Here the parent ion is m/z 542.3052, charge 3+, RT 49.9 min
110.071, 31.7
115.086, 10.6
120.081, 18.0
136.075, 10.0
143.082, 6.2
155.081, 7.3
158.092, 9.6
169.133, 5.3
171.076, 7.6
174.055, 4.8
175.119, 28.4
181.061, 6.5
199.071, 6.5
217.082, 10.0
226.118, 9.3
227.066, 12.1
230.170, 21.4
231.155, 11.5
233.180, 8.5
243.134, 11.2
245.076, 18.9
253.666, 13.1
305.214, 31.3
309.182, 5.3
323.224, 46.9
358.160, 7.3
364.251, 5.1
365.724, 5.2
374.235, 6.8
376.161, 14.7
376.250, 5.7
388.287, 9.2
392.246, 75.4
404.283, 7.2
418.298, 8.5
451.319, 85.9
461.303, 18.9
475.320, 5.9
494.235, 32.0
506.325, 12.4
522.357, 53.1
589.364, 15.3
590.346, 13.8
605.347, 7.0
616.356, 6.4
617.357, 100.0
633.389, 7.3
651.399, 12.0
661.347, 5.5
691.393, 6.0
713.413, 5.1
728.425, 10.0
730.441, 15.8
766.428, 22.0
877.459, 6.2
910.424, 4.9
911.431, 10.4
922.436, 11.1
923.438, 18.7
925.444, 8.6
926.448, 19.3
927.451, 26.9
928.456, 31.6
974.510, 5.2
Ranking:
1. (tmtpro)-SPQLEDEAK(tmtpro) (very strong)
PTMs: a TMTpro tag on the N-terminus and a TMTpro tag on K9; Theoretical neutral mass: 1623.8965 Da; Precursor mass error: -1.7 ppm; Source protein: Proenkephalin-A (PENK, P01210); Location: 196-204; Taxon: Homo sapiens; Order taken from the database: P2-Q3
Marked peaks: 305.214 -> tag ion, 358.160 -> int(LED), 364.251 -> a1, 392.246 -> b1, 451.319 -> y1, 461.303 -> a2, 522.357 -> y2, 589.364 -> a3, 617.357 -> b3, 633.389 -> y3-H2O, 651.399 -> y3, 713.413 -> b4-NH3, 730.441 -> b4, 766.428 -> y4, 877.459 -> y5-H2O, 974.510 -> b6

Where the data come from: In terms of species, the sample is from Homo sapiens. Digestion: trypsin. Instrument: Orbitrap Exploris 480, HCD.